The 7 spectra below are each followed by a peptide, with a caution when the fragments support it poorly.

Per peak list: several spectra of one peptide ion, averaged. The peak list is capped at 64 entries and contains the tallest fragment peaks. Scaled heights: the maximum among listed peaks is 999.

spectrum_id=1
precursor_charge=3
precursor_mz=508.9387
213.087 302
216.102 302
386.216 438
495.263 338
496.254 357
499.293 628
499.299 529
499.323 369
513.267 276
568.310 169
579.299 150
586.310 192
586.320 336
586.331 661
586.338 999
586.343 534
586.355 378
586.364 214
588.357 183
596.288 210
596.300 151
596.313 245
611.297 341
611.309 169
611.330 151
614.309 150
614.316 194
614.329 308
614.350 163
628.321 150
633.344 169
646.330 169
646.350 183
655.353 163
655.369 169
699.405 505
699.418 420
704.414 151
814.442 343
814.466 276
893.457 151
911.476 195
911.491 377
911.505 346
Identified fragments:
  386.216 y(3) +NPR
  499.299 y(4) +I
  586.331 y(5) +S
  699.418 y(6) +L
  814.442 y(7) +D
  911.491 y(8) +P
  655.353 y(12)++
  216.102 b(2) +TN
  513.267 b(5) +PTV
  614.316 b(6) +T
  568.310 y(5)-H2O
  646.350 y(12)-H2O++
  495.263 b(5)-H2O
  596.300 b(6)-H2O
  586.320 a(6)
  611.309 int(PTVTPD)
Peptide: TNPTVTPDLSINPR
Probability correct: 0.99

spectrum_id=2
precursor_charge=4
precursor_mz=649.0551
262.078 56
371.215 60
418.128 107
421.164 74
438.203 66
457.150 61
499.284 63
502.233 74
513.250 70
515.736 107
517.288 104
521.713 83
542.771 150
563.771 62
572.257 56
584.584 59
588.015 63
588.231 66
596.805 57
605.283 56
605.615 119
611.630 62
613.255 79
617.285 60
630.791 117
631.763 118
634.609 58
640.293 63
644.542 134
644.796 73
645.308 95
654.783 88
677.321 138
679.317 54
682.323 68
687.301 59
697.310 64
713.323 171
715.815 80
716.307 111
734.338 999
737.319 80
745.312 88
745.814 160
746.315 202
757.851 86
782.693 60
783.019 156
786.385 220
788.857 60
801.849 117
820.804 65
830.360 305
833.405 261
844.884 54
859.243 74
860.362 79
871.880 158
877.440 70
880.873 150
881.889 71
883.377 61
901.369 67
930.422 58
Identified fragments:
  517.288 y(4)
  677.321 y(5) +C(+57.02)
  734.338 y(6) +G
  833.405 y(7) +V
  438.203 b(4)
  697.310 b(7) +ATS
  860.362 b(8) +Y
  745.312 b(13)++
  801.849 b(14)++ +I
  830.360 b(15)++ +G
  880.873 b(16)++ +T
  930.422 b(17)++ +V
  371.215 y(3)-NH3
  499.284 y(4)-H2O
  679.317 b(7)-H2O
  871.880 b(16)-H2O++
  644.542 parent-H2O++++
  644.796 parent-NH3++++
  418.128 int(C(+57.02)EQ)
Peptide: TQHAATSYYHVDDIGTVGC(+57.02)EQLK
Probability correct: 0.90

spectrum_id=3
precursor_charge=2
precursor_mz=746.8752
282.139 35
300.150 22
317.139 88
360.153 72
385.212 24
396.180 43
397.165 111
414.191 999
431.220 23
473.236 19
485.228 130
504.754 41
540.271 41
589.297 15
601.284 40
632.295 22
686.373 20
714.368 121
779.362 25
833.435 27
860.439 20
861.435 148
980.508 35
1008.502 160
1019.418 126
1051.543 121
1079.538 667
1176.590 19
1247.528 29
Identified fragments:
  317.139 y(3) +PSN
  414.191 y(4) +P
  485.228 y(5) +A
  632.295 y(6) +F
  779.362 y(7) +F
  385.212 b(3) +RLD
  601.284 b(5) +SE
  714.368 b(6) +I
  861.435 b(7) +F
  431.220 b(7)++
  1008.502 b(8) +F
  504.754 b(8)++
  1079.538 b(9) +A
  540.271 b(9)++
  1176.590 b(10) +P
  396.180 y(4)-H2O
  397.165 y(4)-NH3
  686.373 a(6)
  833.435 a(7)
  980.508 a(8)
  1051.543 a(9)
  282.139 int(PPS)
Peptide: RLDSEIFFAPPSN
Probability correct: 0.99

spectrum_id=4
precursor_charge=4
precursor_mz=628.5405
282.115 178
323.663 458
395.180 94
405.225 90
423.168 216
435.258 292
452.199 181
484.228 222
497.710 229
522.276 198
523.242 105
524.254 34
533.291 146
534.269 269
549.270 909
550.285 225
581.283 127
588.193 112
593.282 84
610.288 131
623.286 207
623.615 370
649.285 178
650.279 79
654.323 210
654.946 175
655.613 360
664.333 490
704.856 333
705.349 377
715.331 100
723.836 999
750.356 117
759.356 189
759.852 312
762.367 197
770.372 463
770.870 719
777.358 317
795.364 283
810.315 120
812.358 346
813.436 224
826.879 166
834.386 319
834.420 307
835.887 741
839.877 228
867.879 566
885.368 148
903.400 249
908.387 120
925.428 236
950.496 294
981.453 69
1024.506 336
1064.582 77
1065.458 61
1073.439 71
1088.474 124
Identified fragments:
  405.225 y(3) +VMR
  534.269 y(4) +E
  649.285 y(5) +D
  812.358 y(6) +Y
  925.428 y(7) +L
  1024.506 y(8) +V
  581.283 y(9)++ +H
  723.836 y(12)++ +PMG
  759.356 y(13)++ +A
  867.879 y(15)++ +GC(+57.02)
  654.946 y(17)+++ +PM
  282.115 b(3) +SGH
  549.270 b(6) +PGL
  323.663 b(7)++ +P
  777.358 b(8) +M
  834.386 b(9) +G
  497.710 b(10)++ +C(+57.02)
  1065.458 b(11) +A
  908.387 y(7)-NH3
  715.331 y(12)-NH3++
  750.356 y(13)-H2O++
  650.279 y(5) isotope
  759.852 y(13)++ isotope
Peptide: SGHPGLPMGC(+57.02)APMGHVLYDEVMR
Probability correct: 0.99

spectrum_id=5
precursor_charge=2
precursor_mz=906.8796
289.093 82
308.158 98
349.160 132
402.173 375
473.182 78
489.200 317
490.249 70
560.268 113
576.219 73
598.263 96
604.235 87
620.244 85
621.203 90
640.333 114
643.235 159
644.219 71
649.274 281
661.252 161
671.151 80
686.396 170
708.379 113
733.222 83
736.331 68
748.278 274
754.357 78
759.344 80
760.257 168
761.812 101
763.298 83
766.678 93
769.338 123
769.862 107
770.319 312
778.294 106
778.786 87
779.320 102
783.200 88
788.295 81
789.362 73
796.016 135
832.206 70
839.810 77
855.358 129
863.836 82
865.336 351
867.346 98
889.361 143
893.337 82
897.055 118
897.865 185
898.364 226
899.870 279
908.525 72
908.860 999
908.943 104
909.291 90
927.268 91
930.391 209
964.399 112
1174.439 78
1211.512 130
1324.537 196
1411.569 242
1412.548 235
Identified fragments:
  349.160 y(3) +N(+0.98)SK
  649.274 y(6) +GNE
  778.294 y(7) +E
  865.336 y(8) +S
  964.399 y(9) +V
  1324.537 y(13)
  1411.569 y(14) +S
  770.319 y(15)++ +Q
  402.173 b(3) +SWQ
  489.200 b(4) +S
  604.235 b(5) +N(+0.98)
  661.252 b(6) +G
  748.278 b(7) +S
  761.812 y(15)-NH3++
  643.235 b(6)-H2O
  644.219 b(6)-NH3
  930.391 b(9)-H2O
  897.865 parent-H2O++
  898.364 parent-NH3++
Peptide: SWQSN(+0.98)GSTVSEGNEN(+0.98)SK
Probability correct: 0.75
Next best: SWQSN(+0.98)GSTVSEGN(+0.98)ENSK (confidence 0.20)
The fragments leave the site open.

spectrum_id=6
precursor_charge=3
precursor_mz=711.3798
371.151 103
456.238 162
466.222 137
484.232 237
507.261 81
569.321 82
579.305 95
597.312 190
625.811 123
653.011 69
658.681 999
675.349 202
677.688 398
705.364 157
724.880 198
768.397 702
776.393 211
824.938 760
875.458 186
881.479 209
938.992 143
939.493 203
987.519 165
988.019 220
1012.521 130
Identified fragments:
  776.393 y(7)
  875.458 y(8) +V
  1012.521 y(9) +H
  625.811 y(11)++ +TH
  675.349 y(12)++ +V
  724.880 y(13)++ +V
  768.397 y(14)++ +S
  824.938 y(15)++ +L
  881.479 y(16)++ +L
  938.992 y(17)++ +D
  987.519 y(18)++ +P
  658.681 y(18)+++
  677.688 y(19)+++ +G
  371.151 b(4)
  484.232 b(5) +L
  597.312 b(6) +L
  466.222 b(5)-H2O
  579.305 b(6)-H2O
  456.238 a(5)
  569.321 a(6)
  705.364 parent-H2O+++
  939.493 y(17)++ isotope
  988.019 y(18)++ isotope
Peptide: TGPDLLSVVTHHVYNLGPGR
Probability correct: 0.99

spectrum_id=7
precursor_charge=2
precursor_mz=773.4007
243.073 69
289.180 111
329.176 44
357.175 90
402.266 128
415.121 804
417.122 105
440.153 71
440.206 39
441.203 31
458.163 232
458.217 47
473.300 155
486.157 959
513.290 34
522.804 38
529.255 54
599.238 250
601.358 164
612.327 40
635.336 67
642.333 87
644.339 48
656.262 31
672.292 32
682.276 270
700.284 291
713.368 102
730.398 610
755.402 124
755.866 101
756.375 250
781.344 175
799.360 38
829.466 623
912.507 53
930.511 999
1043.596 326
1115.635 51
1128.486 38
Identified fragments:
  289.180 y(3) +AAK
  402.266 y(4) +L
  473.300 y(5) +A
  601.358 y(6) +Q
  730.398 y(7) +E
  829.466 y(8) +V
  930.511 y(9) +T
  1043.596 y(10) +L
  713.368 y(7)-NH3
  912.507 y(9)-H2O
  415.121 b(4)-NH3
  486.157 b(5)-NH3
  599.238 b(6)-NH3
  700.284 b(7)-NH3
  799.360 b(8)-NH3
  357.175 int(VEQ)
  458.217 int(TVEQ)
Peptide: QMN(+0.98)GALTVEQALAAK
Probability correct: 0.99

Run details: The biological source of the sample is Zea mays. How were the ions fragmented? By CID.